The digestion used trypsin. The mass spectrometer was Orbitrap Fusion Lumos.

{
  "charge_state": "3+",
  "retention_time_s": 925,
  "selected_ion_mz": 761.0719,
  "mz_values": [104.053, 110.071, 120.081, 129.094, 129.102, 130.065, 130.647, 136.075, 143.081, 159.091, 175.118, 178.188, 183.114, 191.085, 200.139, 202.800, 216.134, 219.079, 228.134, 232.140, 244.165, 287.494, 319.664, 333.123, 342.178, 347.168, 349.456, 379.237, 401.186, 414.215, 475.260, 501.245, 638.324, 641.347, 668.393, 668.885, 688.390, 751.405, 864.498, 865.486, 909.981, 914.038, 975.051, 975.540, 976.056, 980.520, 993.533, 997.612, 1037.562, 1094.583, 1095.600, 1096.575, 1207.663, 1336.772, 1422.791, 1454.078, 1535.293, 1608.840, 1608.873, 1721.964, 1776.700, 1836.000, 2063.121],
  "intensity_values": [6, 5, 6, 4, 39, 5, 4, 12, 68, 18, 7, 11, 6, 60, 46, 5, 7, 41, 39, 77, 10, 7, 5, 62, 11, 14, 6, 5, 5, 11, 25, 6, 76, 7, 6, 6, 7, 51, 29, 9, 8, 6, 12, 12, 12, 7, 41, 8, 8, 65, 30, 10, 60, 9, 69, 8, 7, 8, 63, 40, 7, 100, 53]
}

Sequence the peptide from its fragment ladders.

The uncharged mass of the precursor at m/z 761.0719 (3+) is 2280.194 Da.

Take water plus a proton (19.018) as the start and read the y series from the C-terminus:
y1 175.118: +156.100 = R
y2 232.140: +57.022 = G
y3 347.168: +115.028 = D
y4 475.260: +128.092 = K
y5 638.324: +163.064 = Y
y6 751.405: +113.081 = L/I
y7 864.498: +113.093 = L/I
y8 993.533: +129.035 = E
y9 1094.583: +101.050 = T
y10 1207.663: +113.080 = L/I
y12 1422.791: +215.128 = a gap that fits K + S (order open)
y13 1608.873: +186.082 = W
y14 1721.964: +113.091 = L/I
y15 1836.000: +114.036 = N
y17 2063.121: +227.121 = a gap that fits A + R, or L/I + N, or Q + V (order open)
Delta mass, final y ion to intact peptide (MH+): 218.08 = a gap that fits A + M(+15.99), or M + S (order open)

b ions in order from the N-terminus, measured from a proton (1.007):
b2 219.079: +218.072 = a gap that fits A + M(+15.99), or M + S (order open)
b3 333.123: +114.044 = N

Given the precursor mass, the b ion at 333.123 and the y ion at 1836.000 break bonds that are 113.09 apart: L/I

Result: (218.072 Da)NLNLW(215.128 Da)LTELLYKDGR, incomplete where a mass is shown. L stands for leucine or isoleucine, which have the same mass.

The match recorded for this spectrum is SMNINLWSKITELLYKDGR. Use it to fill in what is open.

218.072: SM, 218.073 by calculation
215.128: SK, 215.127 by calculation
The whole peptide comes to 2280.194 Da, against 2280.194 measured.

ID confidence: confident
Fragment assignments:
104.053: imm(M)
136.075: imm(Y)
159.091: imm(W)
175.118: y1
191.085: a2
200.139: int NI-CO
216.134: int SK
219.079: b2
228.134: int NI
232.140: y2
319.664: y5 2+
333.123: b3
342.178: int NIN
347.168: y3
414.215: int NLW
475.260: y4
501.245: int NLWS
638.324: y5
668.393: y11 2+
751.405: y6
864.498: y7
909.981: y15-NH3 2+
975.051: y16 2+
975.540: y8-H2O
993.533: y8
1094.583: y9
1207.663: y10
1422.791: y12
1608.873: y13
1721.964: y14
1836.000: y15
2063.121: y17